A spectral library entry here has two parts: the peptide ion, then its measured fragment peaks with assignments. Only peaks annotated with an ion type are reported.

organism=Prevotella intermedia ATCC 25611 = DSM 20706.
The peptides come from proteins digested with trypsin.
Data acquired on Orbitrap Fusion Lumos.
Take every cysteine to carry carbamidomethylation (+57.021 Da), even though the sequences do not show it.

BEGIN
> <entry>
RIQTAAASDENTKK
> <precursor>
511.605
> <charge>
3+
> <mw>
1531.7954
peak_mz	int	ion
129.102	75	y1-H2O
130.086	20	y1-NH3
147.113	31	y1
241.148	31	b4-H2O 2+
250.153	16	b4 2+
276.667	25	b5-H2O 2+
285.672	14	b5 2+
398.250	21	b3
411.204	32	y7 2+
446.722	31	y8 2+
481.287	19	b4-H2O
490.297	17	y4
499.299	100	b4
542.343	17	a5
570.337	66	b5
613.380	21	a6
619.342	20	y5
641.374	85	b6
712.410	41	b7
734.366	27	y6
821.401	73	y7
892.435	45	y8
963.479	37	y9
END
Match probability: 0.99